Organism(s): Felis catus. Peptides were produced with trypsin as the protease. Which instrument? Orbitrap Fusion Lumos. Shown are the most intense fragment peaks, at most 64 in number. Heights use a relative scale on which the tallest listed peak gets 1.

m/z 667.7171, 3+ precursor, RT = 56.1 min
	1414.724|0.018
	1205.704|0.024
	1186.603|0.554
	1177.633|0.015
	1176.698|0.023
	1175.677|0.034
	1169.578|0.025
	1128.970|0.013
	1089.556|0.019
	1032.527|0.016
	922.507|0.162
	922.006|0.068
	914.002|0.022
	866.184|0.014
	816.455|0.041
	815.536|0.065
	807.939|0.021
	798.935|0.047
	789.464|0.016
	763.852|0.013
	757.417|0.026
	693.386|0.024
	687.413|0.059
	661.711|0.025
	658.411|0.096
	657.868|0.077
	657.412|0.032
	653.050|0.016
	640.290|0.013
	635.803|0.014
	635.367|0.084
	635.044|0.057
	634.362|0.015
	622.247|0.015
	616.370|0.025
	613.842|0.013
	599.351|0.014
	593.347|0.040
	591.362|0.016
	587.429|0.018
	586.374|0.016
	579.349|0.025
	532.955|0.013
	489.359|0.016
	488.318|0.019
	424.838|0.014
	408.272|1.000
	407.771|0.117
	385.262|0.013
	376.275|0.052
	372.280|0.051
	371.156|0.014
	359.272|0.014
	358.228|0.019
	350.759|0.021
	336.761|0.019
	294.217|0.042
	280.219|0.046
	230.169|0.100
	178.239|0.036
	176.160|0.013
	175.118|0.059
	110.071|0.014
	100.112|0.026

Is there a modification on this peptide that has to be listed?
Yes, the peptide carries a TMT 6/10/11-plex tag on the N-terminus and a TMT 6/10/11-plex tag on K1.

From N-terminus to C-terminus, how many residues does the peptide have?
A total of 14 residues.

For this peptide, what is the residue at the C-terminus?
Arginine (R)

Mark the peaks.
175.118 y1, 230.169 whole tag, 294.217 b1 2+, 350.759 b2 2+, 371.156 int. PGSE, 408.272 b3 2+, 488.318 y4, 587.429 b1, 593.347 b7 2+, 599.351 y5-NH3, 616.370 y5, 657.868 b8 2+, 661.711 prec-H2O 3+, 687.413 y6, 693.386 b9 2+, 757.417 b10 2+, 798.935 b11-H2O 2+, 807.939 b11 2+, 815.536 b3, 816.455 y7, 1032.527 y9, 1089.556 y10, 1169.578 y11-NH3, 1186.603 y11, 1414.724 y13

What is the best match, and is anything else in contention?
(+229.16)-K(+229.16)LDPGSEEAQTLVR
Certainty: 0.99
Lower-ranked matches: none found

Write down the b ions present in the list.
b1, b2, b3, b7, b8, b9, b10 and b11.